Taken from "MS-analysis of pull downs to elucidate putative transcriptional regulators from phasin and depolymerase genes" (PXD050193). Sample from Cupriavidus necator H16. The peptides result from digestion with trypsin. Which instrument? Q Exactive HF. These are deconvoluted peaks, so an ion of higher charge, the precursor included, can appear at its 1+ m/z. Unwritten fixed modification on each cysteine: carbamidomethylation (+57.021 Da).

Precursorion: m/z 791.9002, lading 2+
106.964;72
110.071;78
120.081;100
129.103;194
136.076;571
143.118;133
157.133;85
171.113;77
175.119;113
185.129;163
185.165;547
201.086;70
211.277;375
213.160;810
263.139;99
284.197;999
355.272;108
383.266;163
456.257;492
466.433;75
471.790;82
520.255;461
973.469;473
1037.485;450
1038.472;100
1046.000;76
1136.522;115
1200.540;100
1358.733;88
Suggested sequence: VIAVYPGTFDPM(+15.99)TR [probable, 90%]
Mods: oxidation on M12; Theoretical neutral mass: 1581.7861 Da; Error: -0.2 ppm; Intensity explained: 76%; Source protein: Phosphopantetheine adenylyltransferase (coaD, Q0KEQ3); Position in protein: 2-15; Species: Cupriavidus necator; Observed mass: 1581.786 Da; Stretches of unproven order: V1-I2, Y5-D10, P11-T13
Peak assignments:
ion	m/z
imm. F	120.081
imm. Y	136.076
int. AV-CO	143.118
int. IA-CO	157.133
int. AV	171.113
y1	175.119
int. IA	185.129
a2	185.165
b2	213.160
int. VY	263.139
b3	284.197
a4	355.272
b4	383.266
y4-CH4SO	456.257
y4	520.255
y9-CH4SO	973.469
y10	1200.540